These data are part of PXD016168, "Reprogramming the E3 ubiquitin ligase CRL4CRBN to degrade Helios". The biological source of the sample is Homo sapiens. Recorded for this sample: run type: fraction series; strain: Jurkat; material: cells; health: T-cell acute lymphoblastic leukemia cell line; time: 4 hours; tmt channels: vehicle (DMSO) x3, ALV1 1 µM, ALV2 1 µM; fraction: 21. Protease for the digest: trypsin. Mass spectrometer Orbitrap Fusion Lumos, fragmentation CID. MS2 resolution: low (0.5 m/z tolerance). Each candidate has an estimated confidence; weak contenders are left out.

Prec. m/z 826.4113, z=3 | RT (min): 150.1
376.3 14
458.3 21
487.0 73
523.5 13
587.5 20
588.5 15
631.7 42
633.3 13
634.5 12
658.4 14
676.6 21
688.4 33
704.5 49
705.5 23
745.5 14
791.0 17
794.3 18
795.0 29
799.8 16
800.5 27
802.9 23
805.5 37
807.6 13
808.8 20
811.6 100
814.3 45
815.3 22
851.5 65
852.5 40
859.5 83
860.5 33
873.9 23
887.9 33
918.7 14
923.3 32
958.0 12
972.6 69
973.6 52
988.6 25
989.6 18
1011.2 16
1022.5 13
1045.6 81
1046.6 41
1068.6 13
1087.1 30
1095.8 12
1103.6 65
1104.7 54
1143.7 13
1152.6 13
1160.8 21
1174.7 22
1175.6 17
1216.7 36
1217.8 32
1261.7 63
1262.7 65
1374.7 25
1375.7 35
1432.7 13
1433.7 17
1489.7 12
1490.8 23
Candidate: [TMT6plex]-LDETGNLMISEGHFAS[Formyl]ETIR
Posterior probability: 0.50
Not ruled out: [TMT6plex]-LDETGNLMISEGHFASET[Formyl]IR (0.35); none of these (0.15)
These differ only in where the modification sits.
Protein: Spectrin alpha chain, non-erythrocytic 1 (SPTAN1, Q13813); Position in protein: 102-121
Peaks accounted for, assuming the first: 633.3 -> y5, 704.5 -> y6, 851.5 -> y7, 988.6 -> y8, 1045.6 -> y9, 523.5 -> y9++, 1174.7 -> y10, 1261.7 -> y11, 631.7 -> y11++, 1374.7 -> y12, 458.3 -> b2, 587.5 -> b3, 688.4 -> b4, 745.5 -> b5, 859.5 -> b6, 972.6 -> b7, 1103.6 -> b8, 1216.7 -> b9, 1432.7 -> b11, 1489.7 -> b12, 814.3 -> b13++, 887.9 -> b14++, 923.3 -> b15++, 1095.8 -> b18++, 705.5 -> y6 iso1, 852.5 -> y7 iso1, 860.5 -> b6 iso1, 973.6 -> b7 iso1, 989.6 -> y8 iso1, 1046.6 -> y9 iso1, 1104.7 -> b8 iso1, 1175.6 -> y10 iso1, 1217.8 -> b9 iso1